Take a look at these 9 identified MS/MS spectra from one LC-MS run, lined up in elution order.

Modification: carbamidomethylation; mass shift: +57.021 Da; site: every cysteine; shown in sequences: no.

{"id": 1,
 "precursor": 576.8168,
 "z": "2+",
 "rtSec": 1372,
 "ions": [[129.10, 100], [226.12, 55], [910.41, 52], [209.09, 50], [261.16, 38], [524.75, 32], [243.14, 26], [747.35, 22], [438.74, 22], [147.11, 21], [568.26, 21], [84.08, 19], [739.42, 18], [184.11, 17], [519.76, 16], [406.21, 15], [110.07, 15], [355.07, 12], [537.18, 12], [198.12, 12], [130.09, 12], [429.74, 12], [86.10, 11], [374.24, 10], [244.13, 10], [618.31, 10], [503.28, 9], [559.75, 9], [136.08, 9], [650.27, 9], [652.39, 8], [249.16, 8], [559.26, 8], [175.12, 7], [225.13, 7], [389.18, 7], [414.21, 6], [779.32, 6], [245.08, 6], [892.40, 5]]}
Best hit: YIHSAGIVHR (prob. 0.90)
Calculated monoisotopic mass: 1151.6200 Da
Precursor mass error: -0.8 ppm
Protein's organism: Mus musculus
Observed mass: 1151.619 Da
Order not shown by the fragments: Y1-I2, A5-H9
Explained peaks:
175.12,y1
652.39,y6
739.42,y7
438.74,y8^2
414.21,b3
429.74,y8-18^2
249.16,a2
86.10,imm. L/I
110.07,imm. H
136.08,imm. Y
Probably mixed in: NKYEDEINK (2+, m/z 576.78): y1 147.11, b2 243.14, y2 261.16, y3 374.24, b3 406.21, y4 503.28, y5 618.31, b5 650.27, y6 747.35, b6 779.32, b7 892.40, y7 910.41

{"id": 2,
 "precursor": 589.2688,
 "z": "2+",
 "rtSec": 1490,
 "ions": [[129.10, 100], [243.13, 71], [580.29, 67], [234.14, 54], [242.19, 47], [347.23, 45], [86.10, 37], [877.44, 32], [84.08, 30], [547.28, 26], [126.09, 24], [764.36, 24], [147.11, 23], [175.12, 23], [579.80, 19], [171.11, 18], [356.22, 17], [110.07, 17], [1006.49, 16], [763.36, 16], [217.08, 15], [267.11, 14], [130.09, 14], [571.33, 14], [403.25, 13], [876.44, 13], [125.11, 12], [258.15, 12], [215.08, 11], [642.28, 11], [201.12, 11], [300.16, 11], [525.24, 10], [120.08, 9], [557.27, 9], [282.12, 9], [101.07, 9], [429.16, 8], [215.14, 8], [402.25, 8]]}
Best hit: M[+15.9949]FQLHNDEK (prob. 0.90)
Calculated monoisotopic mass: 1176.5234 Da
Precursor mass error: -0.3 ppm
Protein's organism: Mus musculus
Observed mass: 1176.523 Da
Order not shown by the fragments: M1-L4, H5-E8
Explained peaks:
147.11,y1
642.28,y5
129.10,y1-18
130.09,y1-17
258.15,y2-18
267.11,a2
557.27,prec-64^2
84.08,imm. K-17
86.10,imm. L/I
101.07,imm. Q
110.07,imm. H
120.08,imm. F

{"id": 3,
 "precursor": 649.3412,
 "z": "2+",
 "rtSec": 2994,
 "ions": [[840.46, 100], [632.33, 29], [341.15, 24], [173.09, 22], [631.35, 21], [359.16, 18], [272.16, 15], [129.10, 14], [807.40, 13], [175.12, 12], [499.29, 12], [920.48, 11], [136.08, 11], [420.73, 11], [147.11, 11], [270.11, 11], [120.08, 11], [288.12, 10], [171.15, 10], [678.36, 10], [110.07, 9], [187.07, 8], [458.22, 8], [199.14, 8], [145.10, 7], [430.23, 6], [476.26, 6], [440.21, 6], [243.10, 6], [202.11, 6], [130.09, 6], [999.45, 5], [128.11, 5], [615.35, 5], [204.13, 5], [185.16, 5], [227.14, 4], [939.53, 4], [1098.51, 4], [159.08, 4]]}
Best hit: GETAVPGAPETLR (prob. 0.99)
Calculated monoisotopic mass: 1296.6674 Da
Precursor mass error: +0.4 ppm
Protein's organism: Mus musculus
Observed mass: 1296.668 Da
Order not shown by the fragments: G1-E2, P6-A8, P9-L12
Explained peaks:
175.12,y1
615.35,y5
840.46,y8
420.73,y8^2
939.53,y9
187.07,b2
288.12,b3
359.16,b4
458.22,b5
270.11,b3-18
341.15,b4-18
440.21,b5-18
159.08,a2
430.23,a5
145.10,TA-28 internal
173.09,TA internal
272.16,TAV internal

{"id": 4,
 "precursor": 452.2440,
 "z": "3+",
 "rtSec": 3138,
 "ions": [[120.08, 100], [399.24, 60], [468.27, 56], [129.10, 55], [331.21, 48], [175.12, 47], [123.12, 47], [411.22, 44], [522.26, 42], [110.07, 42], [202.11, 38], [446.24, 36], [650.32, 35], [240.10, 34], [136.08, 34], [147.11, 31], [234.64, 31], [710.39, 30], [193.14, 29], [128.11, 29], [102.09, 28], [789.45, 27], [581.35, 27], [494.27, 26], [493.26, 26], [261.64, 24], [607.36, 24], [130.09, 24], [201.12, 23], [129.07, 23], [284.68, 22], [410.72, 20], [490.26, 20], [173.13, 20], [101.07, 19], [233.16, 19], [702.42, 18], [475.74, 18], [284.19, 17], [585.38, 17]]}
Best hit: QQLFQELHGVR (prob. 0.99)
Calculated monoisotopic mass: 1353.7153 Da
Precursor mass error: -3.8 ppm
Protein's organism: Mus musculus
Observed mass: 1353.710 Da
Order not shown by the fragments: Q1-L3, F4-Q5, G9-V10
Explained peaks:
175.12,y1
331.21,y3
468.27,y4
234.64,y4^2
581.35,y5
710.39,y6
493.26,y8^2
410.72,y7-18^2
411.22,y7-17^2
240.10,b2-17
101.07,a1
446.24,prec-18^3
110.07,imm. H
120.08,imm. F

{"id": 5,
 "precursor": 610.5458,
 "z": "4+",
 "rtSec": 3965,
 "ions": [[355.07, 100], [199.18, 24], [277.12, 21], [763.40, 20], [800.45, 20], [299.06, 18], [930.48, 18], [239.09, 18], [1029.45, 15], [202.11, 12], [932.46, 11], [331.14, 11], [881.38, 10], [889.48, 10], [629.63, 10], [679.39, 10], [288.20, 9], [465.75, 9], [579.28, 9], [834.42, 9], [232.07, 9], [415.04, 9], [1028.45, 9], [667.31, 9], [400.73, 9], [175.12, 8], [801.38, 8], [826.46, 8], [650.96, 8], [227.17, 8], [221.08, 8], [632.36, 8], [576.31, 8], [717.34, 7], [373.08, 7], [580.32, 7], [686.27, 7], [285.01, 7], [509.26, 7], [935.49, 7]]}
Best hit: LLYVHM[+15.9949]LGYPAHFGQM[+15.9949]ECLK (prob. 0.90)
Calculated monoisotopic mass: 2438.1585 Da
Precursor mass error: -1.8 ppm
Protein's organism: Mus musculus
Observed mass: 2438.154 Da
Order not shown by the fragments: Y3-V4, H5-Y9, P10-H12, G14-K20
Explained peaks:
881.38,y7
1028.45,y8
667.31,y11^2
650.96,y16^3
227.17,b2
199.18,a2

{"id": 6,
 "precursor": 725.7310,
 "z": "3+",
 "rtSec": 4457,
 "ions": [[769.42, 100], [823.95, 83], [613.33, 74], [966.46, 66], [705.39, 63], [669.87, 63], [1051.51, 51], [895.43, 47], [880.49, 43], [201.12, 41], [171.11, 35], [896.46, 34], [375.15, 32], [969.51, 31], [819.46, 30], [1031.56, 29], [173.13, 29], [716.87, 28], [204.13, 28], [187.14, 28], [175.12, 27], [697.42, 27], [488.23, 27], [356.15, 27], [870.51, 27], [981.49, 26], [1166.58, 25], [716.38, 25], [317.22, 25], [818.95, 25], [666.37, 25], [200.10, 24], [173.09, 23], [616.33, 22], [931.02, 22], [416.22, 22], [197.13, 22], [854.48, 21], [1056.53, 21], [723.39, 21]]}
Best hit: LSNTLSLDIHENHSLALLGK (prob. 0.90)
Calculated monoisotopic mass: 2174.1695 Da
Precursor mass error: +0.8 ppm
Protein's organism: Mus musculus
Observed mass: 2174.171 Da
Order not shown by the fragments: L7-D8, I9-L17, G19-K20
Explained peaks:
204.13,y2
317.22,y3
666.37,y12^2
823.95,y15^2
880.49,y16^2
931.02,y17^2
1031.56,y19^2
201.12,b2
416.22,b4
616.33,b6
173.13,a2

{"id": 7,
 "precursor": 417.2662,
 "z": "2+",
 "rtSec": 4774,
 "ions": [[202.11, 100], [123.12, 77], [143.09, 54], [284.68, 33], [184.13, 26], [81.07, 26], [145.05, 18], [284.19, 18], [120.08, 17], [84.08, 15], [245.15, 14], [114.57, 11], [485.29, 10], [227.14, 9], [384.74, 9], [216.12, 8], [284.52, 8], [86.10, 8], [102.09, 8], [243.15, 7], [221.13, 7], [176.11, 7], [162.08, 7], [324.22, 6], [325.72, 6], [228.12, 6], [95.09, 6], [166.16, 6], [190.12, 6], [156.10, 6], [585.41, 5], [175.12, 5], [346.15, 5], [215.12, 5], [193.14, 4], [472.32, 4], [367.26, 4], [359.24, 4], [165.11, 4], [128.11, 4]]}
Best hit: FTLLALR (prob. 0.90)
Calculated monoisotopic mass: 832.5171 Da
Precursor mass error: +0.9 ppm
Protein's organism: Mus musculus
Observed mass: 832.518 Da
Order not shown by the fragments: F1-T2, A5-L6
Explained peaks:
175.12,y1
359.24,y3
472.32,y4
585.41,y5
221.13,a2
86.10,imm. L/I
120.08,imm. F

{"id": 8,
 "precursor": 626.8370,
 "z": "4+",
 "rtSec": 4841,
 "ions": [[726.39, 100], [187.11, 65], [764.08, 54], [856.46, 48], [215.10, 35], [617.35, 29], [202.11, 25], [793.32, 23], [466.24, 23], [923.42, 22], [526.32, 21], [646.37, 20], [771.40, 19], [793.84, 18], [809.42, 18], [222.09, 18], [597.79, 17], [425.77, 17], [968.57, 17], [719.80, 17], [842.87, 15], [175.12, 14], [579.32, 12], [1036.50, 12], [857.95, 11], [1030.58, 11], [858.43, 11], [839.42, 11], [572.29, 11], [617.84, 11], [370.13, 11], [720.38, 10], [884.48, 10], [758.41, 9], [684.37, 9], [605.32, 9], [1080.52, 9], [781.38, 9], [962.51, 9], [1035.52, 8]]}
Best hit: DVIPRPDPGTSDLREPLPVQFR (prob. 0.90)
Calculated monoisotopic mass: 2503.3183 Da
Precursor mass error: +0.2 ppm
Protein's organism: Mus musculus
Observed mass: 2503.319 Da
Order not shown by the fragments: D1-V2, P4-R5, P6-D7, P8-L17, P18-F21
Explained peaks:
175.12,y1
646.37,y5
856.46,y15^2
962.51,y17^2
726.39,y19^3
764.08,y20^3
215.10,b2
720.38,y12-17^2
187.11,a2
466.24,PRPD internal

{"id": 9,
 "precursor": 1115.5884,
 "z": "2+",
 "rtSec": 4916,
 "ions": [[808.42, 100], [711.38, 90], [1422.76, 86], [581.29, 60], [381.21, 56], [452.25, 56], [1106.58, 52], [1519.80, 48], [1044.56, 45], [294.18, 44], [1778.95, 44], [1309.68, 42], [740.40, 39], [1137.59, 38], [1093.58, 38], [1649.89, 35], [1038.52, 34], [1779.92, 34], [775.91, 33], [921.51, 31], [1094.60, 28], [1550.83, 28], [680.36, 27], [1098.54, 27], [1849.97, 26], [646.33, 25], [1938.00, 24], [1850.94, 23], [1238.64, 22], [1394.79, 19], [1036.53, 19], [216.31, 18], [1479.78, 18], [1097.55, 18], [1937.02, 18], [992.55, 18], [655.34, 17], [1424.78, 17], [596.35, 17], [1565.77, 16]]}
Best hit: AAPLSRDPTEVTAIGAVEASFK (prob. 0.99)
Calculated monoisotopic mass: 2229.1641 Da
Precursor mass error: -0.8 ppm
Protein's organism: Mus musculus
Observed mass: 2229.162 Da
Order not shown by the fragments: P3-R6, T9-E10, F21-K22
Explained peaks:
294.18,y2
381.21,y3
452.25,y4
581.29,y5
680.36,y6
921.51,y9
992.55,y10
1093.58,y11
1519.80,y15
1044.56,y20^2
596.35,b6
711.38,b7
808.42,b8
1038.52,b10
1137.59,b11
1238.64,b12
1309.68,b13
655.34,b13^2
1422.76,b14
1479.78,b15
740.40,b15^2
1550.83,b16
775.91,b16^2
1649.89,b17
1778.95,b18
1849.97,b19
1937.02,b20
646.33,b13-18^2
1106.58,prec-18^2

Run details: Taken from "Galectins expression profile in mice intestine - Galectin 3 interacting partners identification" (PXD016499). The sample was taken from Mus musculus. Experimental condition: strain: C57BL/6; material: jejunum enterocytes. Protein cleavage by trypsin. For these spectra the fragmentation method was HCD.